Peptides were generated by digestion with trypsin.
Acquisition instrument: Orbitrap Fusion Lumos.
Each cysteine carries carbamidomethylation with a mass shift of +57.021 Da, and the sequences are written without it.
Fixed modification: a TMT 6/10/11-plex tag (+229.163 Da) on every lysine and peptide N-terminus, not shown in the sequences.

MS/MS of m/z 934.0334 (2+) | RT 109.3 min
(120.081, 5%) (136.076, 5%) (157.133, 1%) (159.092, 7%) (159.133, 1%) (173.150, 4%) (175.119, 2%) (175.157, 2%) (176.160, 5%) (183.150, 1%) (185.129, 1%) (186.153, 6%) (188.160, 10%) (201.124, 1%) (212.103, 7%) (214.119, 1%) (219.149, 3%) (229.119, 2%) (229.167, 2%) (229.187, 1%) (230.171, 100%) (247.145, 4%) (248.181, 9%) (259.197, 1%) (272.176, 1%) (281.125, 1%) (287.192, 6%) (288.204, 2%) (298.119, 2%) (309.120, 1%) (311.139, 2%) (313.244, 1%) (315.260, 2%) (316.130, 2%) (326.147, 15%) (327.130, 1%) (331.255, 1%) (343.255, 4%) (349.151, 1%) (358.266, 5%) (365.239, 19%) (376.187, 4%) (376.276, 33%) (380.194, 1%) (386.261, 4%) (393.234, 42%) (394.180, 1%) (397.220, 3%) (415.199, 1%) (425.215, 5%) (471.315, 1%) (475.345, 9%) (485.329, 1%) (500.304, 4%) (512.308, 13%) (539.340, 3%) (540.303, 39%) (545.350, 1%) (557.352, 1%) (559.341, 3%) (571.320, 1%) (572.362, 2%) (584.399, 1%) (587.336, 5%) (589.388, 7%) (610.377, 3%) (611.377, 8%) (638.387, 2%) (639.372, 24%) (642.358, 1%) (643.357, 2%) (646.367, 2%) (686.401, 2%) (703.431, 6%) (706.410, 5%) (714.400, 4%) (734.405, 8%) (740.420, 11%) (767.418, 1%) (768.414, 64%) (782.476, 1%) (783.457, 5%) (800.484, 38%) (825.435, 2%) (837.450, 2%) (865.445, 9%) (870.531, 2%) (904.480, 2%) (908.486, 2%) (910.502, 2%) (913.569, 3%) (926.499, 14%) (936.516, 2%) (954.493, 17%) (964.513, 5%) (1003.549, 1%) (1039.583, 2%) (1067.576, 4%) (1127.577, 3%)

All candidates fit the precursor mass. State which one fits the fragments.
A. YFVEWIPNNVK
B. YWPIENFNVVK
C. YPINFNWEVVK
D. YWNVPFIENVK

Select A (YFVEWIPNNVK). Matched ions (b and y): 12 for A, 3 for B, 3 for C and 4 for D.

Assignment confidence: 99%
Peak labels: y_1 376.276, y_2 475.345, y_3 589.388, y_4 703.431, y_5 800.484, y_6 913.569, b_1 393.234, b_2 540.303, b_3 639.372, b_4 768.414, b_5 954.493, b_6 1067.576, y_1-H2O 358.266, y_3-NH3 572.362, y_4-NH3 686.401, y_5-NH3 783.457, a_1 365.239, a_2 512.308, a_3 611.377, a_4 740.420, a_5 926.499, a_6 1039.583, int(VE-CO) 201.124, int(PN) 212.103, int(NV) 214.119, int(FV-CO) 219.149, int(VE) 229.119, int(FV) 247.145, int(EW-H2O) 298.119, int(EW) 316.130, int(PNN) 326.147, int(FVE) 376.187, int(VEW) 415.199, int(PNNV) 425.215, Imm-F 120.081, Imm-Y 136.076, Imm-W 159.092, cleaved tag 230.171